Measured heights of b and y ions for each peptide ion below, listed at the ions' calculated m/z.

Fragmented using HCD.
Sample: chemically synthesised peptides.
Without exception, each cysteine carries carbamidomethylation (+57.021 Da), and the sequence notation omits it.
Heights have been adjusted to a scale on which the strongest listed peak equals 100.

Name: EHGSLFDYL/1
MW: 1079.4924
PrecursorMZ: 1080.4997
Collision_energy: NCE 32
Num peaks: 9
267.109 100 b2
295.165 15 y2
324.130 53 b3
411.162 58 b4
524.246 53 b5
671.315 41 b6
786.342 59 b7
949.405 40 b8
951.457 15 y8

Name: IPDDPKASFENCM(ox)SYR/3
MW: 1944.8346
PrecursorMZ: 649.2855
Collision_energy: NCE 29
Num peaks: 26
175.119 12 y1
211.144 15 b2
326.171 2 b3
338.182 7 y2
366.644 7 y5²⁺
423.665 5 y6²⁺
425.214 14 y3
441.198 8 b4
488.187 2 y7²⁺
550.767 4 b10²⁺
561.721 2 y8²⁺
572.250 16 y4
704.803 6 y11²⁺
732.280 17 y5
753.329 100 y12²⁺
810.843 11 y13²⁺
846.323 22 y6
868.356 23 y14²⁺
916.883 58 y15²⁺
971.483 2 b9
975.366 10 y7
1100.526 2 b10
1122.434 4 y8
1209.466 12 y9
1280.503 9 y10
1505.651 2 y12

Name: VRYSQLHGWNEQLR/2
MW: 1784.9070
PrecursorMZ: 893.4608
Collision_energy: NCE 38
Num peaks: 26
175.119 100 y1
256.177 17 b2
288.203 14 y2
416.262 24 y3
442.741 10 b7²⁺
471.251 25 b8²⁺
506.272 16 b4
520.257 16 y8²⁺
545.304 14 y4
621.312 24 b10²⁺
634.331 21 b5
659.347 15 y5
685.834 24 b11²⁺
747.415 35 b6
749.863 23 b12²⁺
765.876 12 y12²⁺
845.426 21 y6
884.474 59 b7
902.448 92 y7
941.495 10 b8
1039.507 72 y8
1152.591 28 y9
1241.617 12 b10
1367.682 22 y11
1370.660 18 b11
1530.745 31 y12

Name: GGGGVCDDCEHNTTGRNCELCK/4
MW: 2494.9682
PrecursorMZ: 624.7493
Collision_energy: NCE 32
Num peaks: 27
115.050 7 b2
147.113 5 y1
172.072 5 b3
229.093 16 b4
307.143 7 y2
328.162 5 b5
420.228 3 y3
488.192 1 b6
497.226 1 y12³⁺
518.737 2 y8²⁺
569.261 3 y9²⁺
593.584 4 y14³⁺
619.784 4 y10²⁺
631.926 12 y15³⁺
670.268 24 y16³⁺
676.806 8 y11²⁺
709.301 1 y5
723.612 100 y17³⁺
745.335 8 y12²⁺
756.635 6 y18³⁺
775.642 5 y19³⁺
794.649 5 y20³⁺
809.857 4 y13²⁺
889.872 6 y14²⁺
947.385 8 y15²⁺
1004.899 6 y16²⁺
1084.914 5 y17²⁺

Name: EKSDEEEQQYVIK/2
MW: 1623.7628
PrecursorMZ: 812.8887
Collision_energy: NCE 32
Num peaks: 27
147.113 78 y1
258.145 26 b2
260.197 100 y2
345.177 25 b3
359.265 38 y3
460.204 17 b4
488.199 8 b8²⁺
522.329 41 y4
552.228 15 b9²⁺
589.246 10 b5
633.760 12 b10²⁺
650.387 23 y5
683.294 4 b11²⁺
684.320 1 y11²⁺
748.367 29 y12²⁺
778.446 24 y6
847.332 9 b7
907.488 33 y7
975.390 10 b8
1036.531 35 y8
1103.449 18 b9
1165.573 23 y9
1266.512 14 b10
1280.600 27 y10
1365.580 15 b11
1367.633 91 y11
1478.665 4 b12

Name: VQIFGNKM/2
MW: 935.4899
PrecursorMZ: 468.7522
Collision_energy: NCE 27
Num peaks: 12
150.058 17 y1
228.134 75 b2
278.153 6 y2
298.647 3 y5²⁺
341.218 11 b3
355.189 1 y6²⁺
392.196 3 y3
419.218 3 y7²⁺
449.218 18 y4
596.286 46 y5
709.370 100 y6
837.429 10 y7

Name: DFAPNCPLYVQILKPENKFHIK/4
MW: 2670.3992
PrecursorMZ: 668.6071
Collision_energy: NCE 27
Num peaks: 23
147.113 7 y1
260.197 5 y2
263.103 100 b2
334.140 28 b3
393.735 7 y6²⁺
506.782 6 y8²⁺
531.987 5 y13³⁺
544.324 5 y4
570.830 5 y9²⁺
627.372 11 y10²⁺
656.387 9 y16³⁺
683.914 17 y11²⁺
709.731 7 y17³⁺
747.943 24 y12²⁺
780.096 70 y19³⁺
797.477 14 y13²⁺
803.775 12 y20³⁺
879.009 16 y14²⁺
984.077 46 y16²⁺
1012.557 25 y8
1064.093 10 y17²⁺
1078.466 5 b9
1140.652 8 y9

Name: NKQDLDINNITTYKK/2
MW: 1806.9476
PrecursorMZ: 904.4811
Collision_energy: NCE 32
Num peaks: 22
147.113 17 y1
243.145 86 b2
275.208 41 y2
371.204 53 b3
438.271 38 y3
486.231 30 b4
539.319 45 y4
599.315 15 b5
640.366 74 y5
714.342 28 b6
753.451 13 y6
783.412 12 y13²⁺
827.426 20 b7
847.460 38 y14²⁺
867.493 23 y7
981.536 46 y8
1055.512 14 b9
1094.620 56 y9
1209.647 79 y10
1322.731 56 y11
1437.758 100 y12
1565.817 63 y13